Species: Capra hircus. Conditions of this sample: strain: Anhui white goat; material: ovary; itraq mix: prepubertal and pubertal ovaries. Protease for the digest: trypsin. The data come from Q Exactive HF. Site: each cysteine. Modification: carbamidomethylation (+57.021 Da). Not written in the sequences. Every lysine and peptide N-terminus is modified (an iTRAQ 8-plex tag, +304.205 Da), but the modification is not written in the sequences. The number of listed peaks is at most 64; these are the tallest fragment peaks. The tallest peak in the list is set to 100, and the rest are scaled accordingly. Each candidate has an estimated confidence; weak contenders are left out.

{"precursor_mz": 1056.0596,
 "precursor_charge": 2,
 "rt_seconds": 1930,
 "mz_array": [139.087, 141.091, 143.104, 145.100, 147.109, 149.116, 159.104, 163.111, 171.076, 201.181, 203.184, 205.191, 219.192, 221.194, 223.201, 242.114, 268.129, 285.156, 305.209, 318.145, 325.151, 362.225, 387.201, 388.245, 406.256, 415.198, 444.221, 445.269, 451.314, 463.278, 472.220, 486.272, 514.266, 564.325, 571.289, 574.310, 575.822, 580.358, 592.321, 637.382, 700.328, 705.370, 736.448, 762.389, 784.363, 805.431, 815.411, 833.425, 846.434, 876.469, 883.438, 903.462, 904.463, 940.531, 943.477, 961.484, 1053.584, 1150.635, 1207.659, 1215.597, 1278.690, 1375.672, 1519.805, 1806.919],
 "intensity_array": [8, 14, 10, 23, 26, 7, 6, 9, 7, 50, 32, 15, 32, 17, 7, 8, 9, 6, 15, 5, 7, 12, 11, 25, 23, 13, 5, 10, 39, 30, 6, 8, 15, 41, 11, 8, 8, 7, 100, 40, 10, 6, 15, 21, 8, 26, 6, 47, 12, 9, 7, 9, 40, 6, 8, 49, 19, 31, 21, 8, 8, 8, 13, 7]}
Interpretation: TGEP(+15.99)GAAGPP(+15.99)GFVGEK, 0.90
Modifications: oxidation on P4 and oxidation on P10
Precursor error: -5.2 ppm
Explained intensity: 65%
Stretches of unproven order: G11-F12
Peak annotations:
b3 592.321
b8 961.484
b6 833.425
a3 564.325
b7 904.463
y3 637.382
y1 451.314
y8 1150.635
b2 463.278
a6 805.431
b1 406.256
y9 1207.659
b5 762.389
y7 1053.584
y4 736.448
tag ion 305.209
int PP(+15.99)GFV 514.266
y13 1519.805
int PP(+15.99)GF 415.198
int PP(+15.99)GFVG 571.289
b2-H2O 445.269
a7 876.469
int GPP(+15.99) 268.129
b8-H2O 943.477
b3-H2O 574.310
y10 1278.690
b12 1375.672
int P(+15.99)GA 242.114
y8²⁺ 575.822
y2 580.358
int GPP(+15.99)G 325.151
int P(+15.99)G 171.076
y6 940.531
b6-H2O 815.411
b4 705.370
int P(+15.99)GF 318.145